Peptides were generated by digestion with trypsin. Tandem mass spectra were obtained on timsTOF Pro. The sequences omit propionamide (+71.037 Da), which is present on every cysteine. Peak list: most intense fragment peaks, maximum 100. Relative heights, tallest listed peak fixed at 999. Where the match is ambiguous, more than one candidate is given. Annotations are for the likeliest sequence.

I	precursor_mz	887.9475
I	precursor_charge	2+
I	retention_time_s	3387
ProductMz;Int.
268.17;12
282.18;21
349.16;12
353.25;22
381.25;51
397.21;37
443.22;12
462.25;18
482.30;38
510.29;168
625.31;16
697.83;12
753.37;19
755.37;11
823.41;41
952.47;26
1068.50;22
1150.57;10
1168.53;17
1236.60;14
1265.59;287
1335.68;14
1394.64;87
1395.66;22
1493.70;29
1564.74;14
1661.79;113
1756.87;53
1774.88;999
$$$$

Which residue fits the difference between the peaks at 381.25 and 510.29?
Measured gap 129.04 versus residue mass 129.04: a match to glutamate (E).

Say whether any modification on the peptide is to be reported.
No, none.

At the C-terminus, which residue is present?
Arginine, R.

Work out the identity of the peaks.
349.16 y2, 462.25 y3, 625.31 y4, 753.37 y5, 952.47 y7, 1168.53 y9, 1265.59 y10, 1394.64 y11, 697.83 y11(2+), 1493.70 y12, 1564.74 y13, 1661.79 y14, 282.18 b3, 381.25 b4, 510.29 b5, 823.41 b8, 1150.57 b11, 353.25 a4, 482.30 a5, 1774.88 precursor, 397.21 internal-PAVE

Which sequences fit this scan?
* LPAVEPTDQAQYLCR (confidence 0.99)

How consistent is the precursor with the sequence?
Against the calculated m/z of 887.9433, the error is +4.8 ppm.

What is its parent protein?
Basement membrane-specific heparan sulfate proteoglycan core protein (HSPG2, P98160), residues 1920 to 1934.

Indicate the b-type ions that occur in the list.
b3, b4, b5, b8 and b11.

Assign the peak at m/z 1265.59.
The ion y10 gives the peak at m/z 1265.59; it corresponds to the last 10 residues (PTDQAQYLCR), charge 1+.